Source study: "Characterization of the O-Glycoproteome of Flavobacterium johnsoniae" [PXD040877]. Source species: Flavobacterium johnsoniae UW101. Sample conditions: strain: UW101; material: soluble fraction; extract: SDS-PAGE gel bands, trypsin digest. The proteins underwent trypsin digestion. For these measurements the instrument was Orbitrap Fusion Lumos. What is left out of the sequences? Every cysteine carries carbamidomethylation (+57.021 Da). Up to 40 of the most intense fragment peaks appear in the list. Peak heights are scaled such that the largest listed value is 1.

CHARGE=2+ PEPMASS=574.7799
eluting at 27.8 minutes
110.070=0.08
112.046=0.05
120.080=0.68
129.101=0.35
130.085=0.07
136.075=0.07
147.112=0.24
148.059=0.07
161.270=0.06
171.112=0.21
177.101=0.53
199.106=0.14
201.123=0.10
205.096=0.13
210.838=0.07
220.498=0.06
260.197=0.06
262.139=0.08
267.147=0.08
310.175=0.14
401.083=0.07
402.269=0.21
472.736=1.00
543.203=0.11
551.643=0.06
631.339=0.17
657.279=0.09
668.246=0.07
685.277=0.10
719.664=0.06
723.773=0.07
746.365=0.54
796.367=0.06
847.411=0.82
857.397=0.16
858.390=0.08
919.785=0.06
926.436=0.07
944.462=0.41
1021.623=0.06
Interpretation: GFPTDNDAALK
Probability: 99%
Could also be: none
Molecular formula: C50H77N13O18 | Bonds covered: 7 of 10 | From protein: Abortive infection protein (Fjoh_4783, A5FAI8) | Species: Flavobacterium johnsoniae | Observed mass: 1147.545 Da | Stretches of unproven order: G1-F2, N6-D7
What each peak is: y1 (147.112), y2 (260.197), y4 (402.269), y6 (631.339), y7 (746.365), y8 (847.411), y9 (944.462), y9 2+ (472.736), b2 (205.096), y1-H2O (129.101), y1-NH3 (130.085), a2 (177.101), internal PT-CO (171.112), internal PT (199.106), internal PTDND (543.203), F immonium (120.080)